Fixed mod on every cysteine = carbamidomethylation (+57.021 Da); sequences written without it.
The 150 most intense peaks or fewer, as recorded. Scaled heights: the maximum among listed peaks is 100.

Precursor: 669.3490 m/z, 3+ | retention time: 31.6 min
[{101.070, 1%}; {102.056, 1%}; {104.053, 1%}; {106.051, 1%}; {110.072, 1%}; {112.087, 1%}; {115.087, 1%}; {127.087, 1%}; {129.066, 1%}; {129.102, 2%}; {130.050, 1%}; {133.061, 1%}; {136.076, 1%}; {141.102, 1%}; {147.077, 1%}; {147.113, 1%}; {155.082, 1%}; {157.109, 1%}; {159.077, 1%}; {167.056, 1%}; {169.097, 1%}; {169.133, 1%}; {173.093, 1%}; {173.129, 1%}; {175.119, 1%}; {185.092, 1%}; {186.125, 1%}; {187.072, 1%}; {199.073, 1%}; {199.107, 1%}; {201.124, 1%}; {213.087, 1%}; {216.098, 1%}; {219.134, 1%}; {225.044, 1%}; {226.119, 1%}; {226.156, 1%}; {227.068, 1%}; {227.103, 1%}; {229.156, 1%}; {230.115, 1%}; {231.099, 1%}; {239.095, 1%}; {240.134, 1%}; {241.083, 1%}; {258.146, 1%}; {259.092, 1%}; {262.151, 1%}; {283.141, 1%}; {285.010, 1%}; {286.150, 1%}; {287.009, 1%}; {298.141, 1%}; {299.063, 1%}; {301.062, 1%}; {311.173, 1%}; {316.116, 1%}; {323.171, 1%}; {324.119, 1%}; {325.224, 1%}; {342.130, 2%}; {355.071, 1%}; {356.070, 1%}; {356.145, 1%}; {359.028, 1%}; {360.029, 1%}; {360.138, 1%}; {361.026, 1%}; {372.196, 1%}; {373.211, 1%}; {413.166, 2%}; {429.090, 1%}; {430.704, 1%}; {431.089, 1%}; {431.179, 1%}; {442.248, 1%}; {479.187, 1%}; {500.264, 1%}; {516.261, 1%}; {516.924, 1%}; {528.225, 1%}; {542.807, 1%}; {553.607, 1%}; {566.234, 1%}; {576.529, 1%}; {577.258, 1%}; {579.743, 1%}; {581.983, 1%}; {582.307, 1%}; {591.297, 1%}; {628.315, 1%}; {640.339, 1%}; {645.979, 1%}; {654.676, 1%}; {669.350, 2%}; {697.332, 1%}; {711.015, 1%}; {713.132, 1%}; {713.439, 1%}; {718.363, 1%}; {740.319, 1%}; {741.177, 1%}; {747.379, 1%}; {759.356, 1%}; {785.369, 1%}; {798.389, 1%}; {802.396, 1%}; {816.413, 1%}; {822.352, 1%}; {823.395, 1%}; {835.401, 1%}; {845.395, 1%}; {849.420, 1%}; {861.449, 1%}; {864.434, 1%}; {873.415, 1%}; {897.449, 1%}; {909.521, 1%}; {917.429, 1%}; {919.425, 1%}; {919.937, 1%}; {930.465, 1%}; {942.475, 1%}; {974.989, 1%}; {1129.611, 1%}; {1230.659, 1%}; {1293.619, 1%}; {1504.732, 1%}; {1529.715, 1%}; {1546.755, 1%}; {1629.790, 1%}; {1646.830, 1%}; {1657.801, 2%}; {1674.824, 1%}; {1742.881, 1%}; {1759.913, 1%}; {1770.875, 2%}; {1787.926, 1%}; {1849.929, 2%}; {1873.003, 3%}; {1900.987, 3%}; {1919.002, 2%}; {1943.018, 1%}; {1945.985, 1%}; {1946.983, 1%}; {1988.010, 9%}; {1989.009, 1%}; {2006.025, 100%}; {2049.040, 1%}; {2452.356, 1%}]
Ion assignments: 101.070 Q immonium, 104.053 M immonium, 106.051 y1, 112.087 R-NH3 immonium, 136.076 Y immonium, 201.124 y2-H2O, 219.134 y2, 286.150 b6++, 372.196 b4, 430.704 b9++, 500.264 b5, 628.315 b7, 669.350 prec+++, 713.439 y6, 718.363 y13++, 759.356 b8, 861.449 y16++, 909.521 y8-NH3, 917.429 b10, 942.475 b18-NH3++, 1129.611 y10-NH3, 1230.659 y11-NH3, 1293.619 b13, 1529.715 b15-NH3, 1546.755 b15, 1646.830 a16, 1657.801 b16-NH3, 1674.824 b16, 1759.913 a17, 1770.875 b17-NH3, 1787.926 b17, 1849.929 y18, 1873.003 a18, 1900.987 b18, 2006.025 prec
First choice: RGASQAGMTGYGRPRQIIS [0.60]

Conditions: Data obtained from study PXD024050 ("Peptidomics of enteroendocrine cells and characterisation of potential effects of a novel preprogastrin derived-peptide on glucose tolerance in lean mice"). The sample was obtained from Mus musculus. The peptides were not produced by a protease digestion step. Tandem mass spectra were obtained on Q Exactive.